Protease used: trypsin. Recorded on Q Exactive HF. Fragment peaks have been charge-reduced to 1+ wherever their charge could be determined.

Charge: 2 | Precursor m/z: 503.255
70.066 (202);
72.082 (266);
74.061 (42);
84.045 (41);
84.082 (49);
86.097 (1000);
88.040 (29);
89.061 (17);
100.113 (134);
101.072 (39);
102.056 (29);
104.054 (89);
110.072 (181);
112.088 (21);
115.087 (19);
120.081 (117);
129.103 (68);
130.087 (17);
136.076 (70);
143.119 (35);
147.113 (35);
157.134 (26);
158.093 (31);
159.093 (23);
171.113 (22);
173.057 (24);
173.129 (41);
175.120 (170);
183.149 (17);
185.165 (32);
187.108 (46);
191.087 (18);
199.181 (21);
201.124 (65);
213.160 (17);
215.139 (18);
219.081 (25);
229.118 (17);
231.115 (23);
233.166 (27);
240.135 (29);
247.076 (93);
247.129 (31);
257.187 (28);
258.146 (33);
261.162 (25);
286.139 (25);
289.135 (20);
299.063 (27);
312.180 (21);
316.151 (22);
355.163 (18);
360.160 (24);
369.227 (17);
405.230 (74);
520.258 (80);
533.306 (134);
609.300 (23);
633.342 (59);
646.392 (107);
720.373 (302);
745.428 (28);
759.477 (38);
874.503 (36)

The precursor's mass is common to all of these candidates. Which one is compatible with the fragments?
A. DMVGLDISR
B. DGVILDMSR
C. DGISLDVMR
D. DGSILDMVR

The answer is DGISLDVMR, option C. The counts of b and y ions that match are 2 for A, 2 for B, 7 for C and 5 for D.

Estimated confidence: 0.99
Peak annotations:
  72.082 V immonium
  86.097 L/I immonium
  88.040 a1
  104.054 M immonium
  112.088 R-NH3 immonium
  143.119 GI-CO internal
  158.093 y1-NH3
  171.113 GI internal
  173.057 b2
  173.129 IS-CO internal
  175.120 y1
  201.124 IS internal
  229.118 LD internal
  231.115 VM internal
  258.146 a3
  286.139 b3
  289.135 y2-NH3
  316.151 SLD internal
  355.163 b4-H2O
  405.230 y3
  520.258 y4
  633.342 y5
  720.373 y6